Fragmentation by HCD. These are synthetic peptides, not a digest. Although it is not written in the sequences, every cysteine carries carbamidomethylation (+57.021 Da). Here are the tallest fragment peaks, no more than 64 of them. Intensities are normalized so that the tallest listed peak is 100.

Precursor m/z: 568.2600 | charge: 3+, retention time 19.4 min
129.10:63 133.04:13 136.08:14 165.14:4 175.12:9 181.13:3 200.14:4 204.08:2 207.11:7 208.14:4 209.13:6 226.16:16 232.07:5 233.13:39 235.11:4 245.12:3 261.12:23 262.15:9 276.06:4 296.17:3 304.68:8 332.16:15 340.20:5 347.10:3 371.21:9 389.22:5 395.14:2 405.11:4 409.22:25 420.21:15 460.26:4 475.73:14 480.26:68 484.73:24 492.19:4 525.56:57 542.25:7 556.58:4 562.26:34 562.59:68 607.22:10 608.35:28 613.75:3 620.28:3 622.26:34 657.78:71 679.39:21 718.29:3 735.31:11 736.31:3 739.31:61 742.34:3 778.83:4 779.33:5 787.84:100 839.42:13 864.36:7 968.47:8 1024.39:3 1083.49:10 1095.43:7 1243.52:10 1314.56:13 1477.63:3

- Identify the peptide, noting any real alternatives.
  {"KPYACDECAKAFSR": 0.99}

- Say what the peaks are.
    175.12 y1
  262.15 y2
  409.22 y3
  480.26 y4
  608.35 y5
  304.68 y5++
  679.39 y6
  340.20 y6++
  839.42 y7
  420.21 y7++
  968.47 y8
  484.73 y8++
  1083.49 y9
  542.25 y9++
  1243.52 y10
  622.26 y10++
  1314.56 y11
  657.78 y11++
  1477.63 y12
  739.31 y12++
  787.84 y13++
  525.56 y13+++
  226.16 b2
  389.22 b3
  460.26 b4
  620.28 b5
  735.31 b6
  864.36 b7
  1024.39 b8
  1095.43 b9
  245.12 y2-NH3
  296.17 y5-NH3++
  475.73 y8-H2O++
  613.75 y10-NH3++
  778.83 y13-H2O++
  779.33 y13-NH3++
  208.14 b2-H2O
  209.13 b2-NH3
  371.21 b3-H2O
  718.29 b6-NH3
  562.26 precursor-H2O+++
  562.59 precursor-NH3+++
  200.14 AK internal
  204.08 AC-CO internal
  207.11 YA-CO internal
  232.07 AC internal
  233.13 PY-CO internal
  235.11 YA internal
  261.12 PY internal
  276.06 CD internal
  332.16 PYA internal
  347.10 ACD internal
  395.14 YAC internal
  405.11 CDE internal
  492.19 PYAC internal
  607.22 PYACD internal
  133.04 immonium C(cam)
  136.08 immonium Y